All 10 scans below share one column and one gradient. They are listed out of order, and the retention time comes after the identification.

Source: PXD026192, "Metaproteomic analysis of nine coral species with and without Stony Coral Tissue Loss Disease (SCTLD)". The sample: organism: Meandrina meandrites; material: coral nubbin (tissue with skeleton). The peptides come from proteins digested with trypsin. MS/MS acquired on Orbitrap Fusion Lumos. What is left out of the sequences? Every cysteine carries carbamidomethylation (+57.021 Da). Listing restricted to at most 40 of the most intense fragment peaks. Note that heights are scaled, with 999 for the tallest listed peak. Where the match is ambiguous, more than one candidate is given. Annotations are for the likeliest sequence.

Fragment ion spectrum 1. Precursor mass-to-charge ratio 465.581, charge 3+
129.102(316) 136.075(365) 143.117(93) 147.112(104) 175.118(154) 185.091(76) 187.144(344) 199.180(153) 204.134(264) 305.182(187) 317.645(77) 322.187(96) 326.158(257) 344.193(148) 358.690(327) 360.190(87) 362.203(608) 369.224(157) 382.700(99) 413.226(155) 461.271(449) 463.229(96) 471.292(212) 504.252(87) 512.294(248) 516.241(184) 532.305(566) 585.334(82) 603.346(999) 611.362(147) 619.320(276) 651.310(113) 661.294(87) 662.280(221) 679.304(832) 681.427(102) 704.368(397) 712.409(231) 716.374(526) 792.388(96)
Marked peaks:
129.102 y1-H2O
136.075 imm Y
147.112 y1
204.134 y2
305.182 y3
344.193 y4-H2O
362.203 y4
461.271 y5
463.229 KGNY internal
516.241 b5
532.305 y6
585.334 y7-H2O
603.346 y7
651.310 a6
661.294 b6-H2O
662.280 b6-NH3
679.304 b6
792.388 b7
Peptide candidates:
1. TDKGNYLAAVGTGK (99%)
Retention time: 28.2 min

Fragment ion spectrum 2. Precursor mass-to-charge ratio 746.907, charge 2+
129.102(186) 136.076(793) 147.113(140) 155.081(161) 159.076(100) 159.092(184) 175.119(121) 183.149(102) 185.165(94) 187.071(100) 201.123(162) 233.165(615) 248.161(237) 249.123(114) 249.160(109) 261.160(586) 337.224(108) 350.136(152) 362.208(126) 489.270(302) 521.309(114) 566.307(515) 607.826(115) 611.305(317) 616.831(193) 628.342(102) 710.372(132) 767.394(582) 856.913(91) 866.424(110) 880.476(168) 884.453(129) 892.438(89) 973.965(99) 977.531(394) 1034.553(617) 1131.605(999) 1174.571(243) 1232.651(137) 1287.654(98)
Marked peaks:
129.102 y1-H2O
147.113 y1
155.081 PG internal
233.165 a2
248.161 y2
249.123 FT internal
261.160 b2
362.208 b3
489.270 y9++
521.309 PGPLGV internal
566.307 y11++
607.826 y12-H2O++
611.305 y5
616.831 y12++
710.372 y6
767.394 y7
880.476 y8
977.531 y9
1034.553 y10
1131.605 y11
1232.651 y12
Peptide candidates:
1. LFTPGPLGVSFETK (99%)
Retention time: 54.5 min

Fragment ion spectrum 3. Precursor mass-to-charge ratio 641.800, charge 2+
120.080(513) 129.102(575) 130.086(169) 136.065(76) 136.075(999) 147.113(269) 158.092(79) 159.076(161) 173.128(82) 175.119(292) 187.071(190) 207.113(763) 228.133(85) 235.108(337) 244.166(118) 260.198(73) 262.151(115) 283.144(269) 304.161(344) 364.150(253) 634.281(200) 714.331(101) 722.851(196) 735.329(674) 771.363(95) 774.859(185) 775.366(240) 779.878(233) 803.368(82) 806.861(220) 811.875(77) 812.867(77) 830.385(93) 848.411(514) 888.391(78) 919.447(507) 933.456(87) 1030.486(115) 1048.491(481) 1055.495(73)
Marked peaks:
136.075 imm Y
158.092 y1-NH3
175.119 y1
207.113 a2
235.108 b2
262.151 y2
364.150 b3
634.281 y5
735.329 y6
848.411 y7
919.447 y8
1030.486 y9-H2O
1048.491 y9
Peptide candidates:
1. AYEALTNEESR (99%)
Retention time: 27.5 min

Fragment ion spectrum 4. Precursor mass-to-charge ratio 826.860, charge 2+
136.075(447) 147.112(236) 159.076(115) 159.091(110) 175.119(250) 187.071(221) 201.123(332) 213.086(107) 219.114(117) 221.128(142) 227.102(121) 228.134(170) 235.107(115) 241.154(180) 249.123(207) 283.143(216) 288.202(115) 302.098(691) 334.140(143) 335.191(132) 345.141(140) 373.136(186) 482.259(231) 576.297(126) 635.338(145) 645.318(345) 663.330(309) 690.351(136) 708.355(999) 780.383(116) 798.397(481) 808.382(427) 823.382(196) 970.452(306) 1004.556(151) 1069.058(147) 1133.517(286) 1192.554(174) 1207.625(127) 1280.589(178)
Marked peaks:
136.075 imm Y
147.112 y1
159.076 a2
187.071 b2
213.086 DP internal
219.114 AF internal
221.128 FT-CO internal
227.102 PE internal
249.123 FT internal
302.098 b3
334.140 DAF internal
335.191 y3
345.141 a4
373.136 b4
482.259 y4
690.351 y6-H2O
708.355 y6
823.382 y7
970.452 y8
1133.517 y9
1280.589 y10
Peptide candidates:
1. ADDAFYFDPEFTSK (99%)
Retention time: 55.6 min

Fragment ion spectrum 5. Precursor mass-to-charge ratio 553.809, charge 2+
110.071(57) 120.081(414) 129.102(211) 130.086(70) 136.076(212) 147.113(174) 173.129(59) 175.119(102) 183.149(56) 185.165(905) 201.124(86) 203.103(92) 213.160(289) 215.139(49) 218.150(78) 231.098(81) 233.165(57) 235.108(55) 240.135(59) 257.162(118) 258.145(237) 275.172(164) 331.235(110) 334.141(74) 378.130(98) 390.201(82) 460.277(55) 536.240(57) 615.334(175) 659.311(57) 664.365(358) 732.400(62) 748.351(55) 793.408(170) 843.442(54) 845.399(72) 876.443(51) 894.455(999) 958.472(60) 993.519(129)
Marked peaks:
120.081 imm F
129.102 y1-H2O
130.086 y1-NH3
147.113 y1
185.165 a2
201.124 y2-NH3
203.103 TE-CO internal
213.160 b2
218.150 y2
231.098 TE internal
331.235 y3
334.141 EGF internal
390.201 FEL internal
460.277 y4
664.365 y6
793.408 y7
876.443 y8-H2O
894.455 y8
993.519 y9
Peptide candidates:
1. LVTEGFELAK (99%)
Retention time: 41.0 min

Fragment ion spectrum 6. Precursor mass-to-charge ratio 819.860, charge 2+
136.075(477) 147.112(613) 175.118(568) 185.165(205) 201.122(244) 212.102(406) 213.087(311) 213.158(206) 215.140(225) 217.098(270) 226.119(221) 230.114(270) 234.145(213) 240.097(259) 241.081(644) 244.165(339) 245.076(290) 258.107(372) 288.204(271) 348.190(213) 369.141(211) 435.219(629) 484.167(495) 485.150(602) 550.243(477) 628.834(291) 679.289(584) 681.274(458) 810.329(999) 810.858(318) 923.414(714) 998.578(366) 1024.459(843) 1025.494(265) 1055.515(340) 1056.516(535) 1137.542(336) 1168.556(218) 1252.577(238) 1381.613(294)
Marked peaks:
147.112 y1
215.140 LT internal
230.114 a2
234.145 y2
240.097 b2-H2O
241.081 b2-NH3
245.076 ED internal
258.107 b2
348.190 y3
369.141 b3-H2O
435.219 y4
484.167 b4-H2O
485.150 b4-NH3
550.243 y5
679.289 y6
810.329 y7
810.858 precursor-H2O++
923.414 y8
1024.459 y9
1137.542 y10
1252.577 y11
1381.613 y12
Peptide candidates:
1. QEEDLTLMEDSNSK (99%)
Retention time: 38.0 min

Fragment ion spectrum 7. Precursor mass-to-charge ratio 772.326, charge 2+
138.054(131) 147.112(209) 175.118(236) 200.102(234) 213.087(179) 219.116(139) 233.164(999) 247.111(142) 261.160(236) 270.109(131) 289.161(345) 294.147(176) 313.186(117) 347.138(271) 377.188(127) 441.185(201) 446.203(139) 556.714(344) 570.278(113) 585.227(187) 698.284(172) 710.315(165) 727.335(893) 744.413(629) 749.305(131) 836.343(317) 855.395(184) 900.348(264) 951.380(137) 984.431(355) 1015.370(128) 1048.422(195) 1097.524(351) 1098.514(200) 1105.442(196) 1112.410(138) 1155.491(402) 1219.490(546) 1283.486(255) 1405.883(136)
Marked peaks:
147.112 y1
233.164 a2
261.160 b2
270.109 GPD internal
294.147 y2
377.188 y3-CH4SO
441.185 y3
556.714 y9++
585.227 y10++
698.284 y5
836.343 y7-CH4SO
900.348 y7
1015.370 y8
1048.422 y9-CH4SO
1105.442 y10-CH4SO
1219.490 y12-CH4SO
1283.486 y12
Peptide candidates:
1. FLGGGPDSDQEM[Oxidation]M[Oxidation]K (99%)
Retention time: 28.2 min

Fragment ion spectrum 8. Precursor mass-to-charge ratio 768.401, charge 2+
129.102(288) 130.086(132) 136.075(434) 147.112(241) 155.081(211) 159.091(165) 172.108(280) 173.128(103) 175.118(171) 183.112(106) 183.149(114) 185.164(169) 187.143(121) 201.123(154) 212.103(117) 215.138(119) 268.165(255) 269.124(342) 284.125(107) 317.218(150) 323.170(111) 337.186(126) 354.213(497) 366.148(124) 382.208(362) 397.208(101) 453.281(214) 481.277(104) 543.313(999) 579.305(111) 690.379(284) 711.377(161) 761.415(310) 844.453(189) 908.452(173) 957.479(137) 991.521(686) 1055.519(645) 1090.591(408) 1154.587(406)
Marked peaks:
129.102 y1-H2O
130.086 y1-NH3
147.112 y1
155.081 GP internal
212.103 b3
268.165 PGL internal
269.124 b4
284.125 PEG internal
317.218 y3
354.213 a5
366.148 FM[Oxidation]A internal
382.208 b5
397.208 PEGI internal
453.281 a6
481.277 b6
543.313 y5
690.379 y6
711.377 y13++
761.415 y7
844.453 y8-CH4SO
908.452 y8
991.521 y9-CH4SO
1055.519 y9
1090.591 y10-CH4SO
1154.587 y10
Peptide candidates:
1. GGPGLVFM[Oxidation]AFPEGIK (99%)
Retention time: 55.7 min

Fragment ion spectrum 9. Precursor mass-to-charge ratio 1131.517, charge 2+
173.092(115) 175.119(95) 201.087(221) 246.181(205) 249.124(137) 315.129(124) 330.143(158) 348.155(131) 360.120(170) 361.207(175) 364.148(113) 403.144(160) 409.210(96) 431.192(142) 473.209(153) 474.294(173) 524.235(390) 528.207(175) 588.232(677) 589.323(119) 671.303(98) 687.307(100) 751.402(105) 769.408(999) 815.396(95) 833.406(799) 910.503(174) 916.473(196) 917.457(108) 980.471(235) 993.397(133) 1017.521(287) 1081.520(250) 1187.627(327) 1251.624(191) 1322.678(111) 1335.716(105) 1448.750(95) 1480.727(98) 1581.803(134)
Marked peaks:
173.092 a2
201.087 b2
246.181 y2
330.143 b3-H2O
348.155 b3
360.120 PM[Oxidation]D internal
361.207 y3
364.148 FTD internal
403.144 TDAD internal
431.192 b4-H2O
473.209 PM[Oxidation]DL internal
474.294 y4
588.232 PM[Oxidation]DLD internal
589.323 y5
769.408 y7-CH4SO
815.396 y7-H2O
833.406 y7
916.473 y8-CH4SO
980.471 y8
993.397 b9-H2O
1017.521 y9-CH4SO
1081.520 y9
1187.627 y11-CH4SO
1251.624 y11
Peptide candidates:
1. EAFTDADNFGITFPM[Oxidation]DLDVK (99%)
Retention time: 65.4 min

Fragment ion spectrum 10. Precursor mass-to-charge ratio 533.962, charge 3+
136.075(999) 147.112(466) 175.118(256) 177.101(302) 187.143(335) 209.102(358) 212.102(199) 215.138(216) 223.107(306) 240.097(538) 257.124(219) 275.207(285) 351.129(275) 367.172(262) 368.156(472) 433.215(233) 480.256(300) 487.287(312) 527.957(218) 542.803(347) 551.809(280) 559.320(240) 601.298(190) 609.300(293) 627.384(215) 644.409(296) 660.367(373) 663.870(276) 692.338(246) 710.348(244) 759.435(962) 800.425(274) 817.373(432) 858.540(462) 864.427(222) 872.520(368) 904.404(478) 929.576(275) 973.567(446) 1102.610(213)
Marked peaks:
147.112 y1
187.143 TL-CO internal
215.138 TL internal
240.097 b2-NH3
257.124 b2
275.207 y2
367.172 b3-H2O
368.156 b3-NH3
480.256 b4-H2O
487.287 y8++
527.957 precursor-H2O+++
542.803 y9-H2O++
551.809 y9++
609.300 b5-H2O
627.384 y5-NH3
644.409 y5
663.870 y11-NH3++
710.348 b6-H2O
759.435 y6
872.520 y7
973.567 y8
1102.610 y9
Peptide candidates:
1. QQQIETLDQQLKK (99%)
Retention time: 31.0 min